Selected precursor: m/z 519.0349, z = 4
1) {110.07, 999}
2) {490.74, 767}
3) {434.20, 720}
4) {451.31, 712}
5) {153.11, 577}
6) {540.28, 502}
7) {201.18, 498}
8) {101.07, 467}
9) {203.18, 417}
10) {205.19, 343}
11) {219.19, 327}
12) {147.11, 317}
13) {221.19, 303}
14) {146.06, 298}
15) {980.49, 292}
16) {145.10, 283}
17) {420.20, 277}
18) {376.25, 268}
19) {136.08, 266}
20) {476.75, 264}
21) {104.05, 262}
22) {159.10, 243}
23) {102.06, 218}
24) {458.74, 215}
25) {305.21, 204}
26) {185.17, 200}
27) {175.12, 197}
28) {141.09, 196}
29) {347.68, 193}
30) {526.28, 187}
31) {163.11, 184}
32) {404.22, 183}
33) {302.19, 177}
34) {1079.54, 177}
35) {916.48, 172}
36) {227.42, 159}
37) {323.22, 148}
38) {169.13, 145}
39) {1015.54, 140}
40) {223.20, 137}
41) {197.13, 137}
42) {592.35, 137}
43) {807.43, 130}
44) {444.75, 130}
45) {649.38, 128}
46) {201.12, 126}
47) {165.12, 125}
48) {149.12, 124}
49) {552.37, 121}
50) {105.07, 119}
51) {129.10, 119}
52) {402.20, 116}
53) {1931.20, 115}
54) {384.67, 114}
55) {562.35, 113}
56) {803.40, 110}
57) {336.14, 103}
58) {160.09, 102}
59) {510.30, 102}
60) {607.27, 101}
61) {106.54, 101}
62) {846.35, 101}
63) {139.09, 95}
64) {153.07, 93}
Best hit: (ac)-M(ox)MGHRPVLVLSQNTK(itraq8)
Assignment confidence: 50%
Other candidates: (ac)-MM(ox)GHRPVLVLSQNTK(itraq8) [50%]
Positional isomers that this scan does not fully resolve.
Observed mass: 2072.110 Da
Peak labels (first sequence):
110.07: H immonium
490.74: b8 2+
434.20: b7 2+
451.31: y1
540.28: b9 2+
101.07: Q immonium
980.49: b8
104.05: M immonium
1079.54: b9
916.48: b8-CH4SO
649.38: y3-NH3
552.37: y2
384.67: b6 2+
803.40: b14-NH3 2+
336.14: b5 2+
607.27: b5-CH4SO

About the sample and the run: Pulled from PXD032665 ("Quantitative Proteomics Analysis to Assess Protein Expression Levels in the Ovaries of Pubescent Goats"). The sample material stems from Capra hircus. Protein cleavage by trypsin. What were the spectra measured on? Q Exactive HF.